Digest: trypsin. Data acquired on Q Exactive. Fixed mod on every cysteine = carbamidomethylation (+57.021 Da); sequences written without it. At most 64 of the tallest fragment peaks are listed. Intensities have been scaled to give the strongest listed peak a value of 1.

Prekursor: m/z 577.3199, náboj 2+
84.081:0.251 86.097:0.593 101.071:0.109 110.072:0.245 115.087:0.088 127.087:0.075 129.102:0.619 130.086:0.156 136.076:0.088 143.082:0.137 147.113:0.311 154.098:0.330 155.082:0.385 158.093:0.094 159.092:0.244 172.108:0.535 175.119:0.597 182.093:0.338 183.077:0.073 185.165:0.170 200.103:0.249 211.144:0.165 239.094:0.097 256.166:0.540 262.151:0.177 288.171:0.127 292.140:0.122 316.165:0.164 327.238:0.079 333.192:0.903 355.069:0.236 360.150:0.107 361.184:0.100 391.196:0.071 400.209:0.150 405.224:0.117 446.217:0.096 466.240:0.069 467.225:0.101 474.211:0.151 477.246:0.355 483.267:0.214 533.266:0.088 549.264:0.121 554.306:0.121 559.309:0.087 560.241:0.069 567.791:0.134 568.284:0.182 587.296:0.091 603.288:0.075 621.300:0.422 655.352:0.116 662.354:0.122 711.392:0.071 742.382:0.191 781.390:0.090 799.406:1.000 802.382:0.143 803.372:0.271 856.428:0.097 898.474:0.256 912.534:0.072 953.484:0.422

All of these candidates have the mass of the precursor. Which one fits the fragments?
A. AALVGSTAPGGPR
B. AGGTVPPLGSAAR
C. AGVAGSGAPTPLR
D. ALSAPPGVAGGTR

A
Matches among the b and y ions: 10 for A, 1 for B, 1 for C and 2 for D.

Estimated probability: 99%
Interpreted peaks: 86.097 (imm(L/I)); 115.087 (a2+); 143.082 (b2+); 158.093 (y1-NH3+); 175.119 (y1+); 256.166 (b3+); 400.209 (y9++); 466.240 (y5-NH3+); 483.267 (y5+); 554.306 (y6+); 655.352 (y7+); 742.382 (y8+); 781.390 (y9-H2O+); 799.406 (y9+); 898.474 (y10+)
Probable second peptide in the scan: QAPGHLTDWK (2+), giving 147.113 (y1+); 200.103 (b2+); 333.192 (y2+); 549.264 (y4+); 662.354 (y5+); 856.428 (y7+); 953.484 (y8+)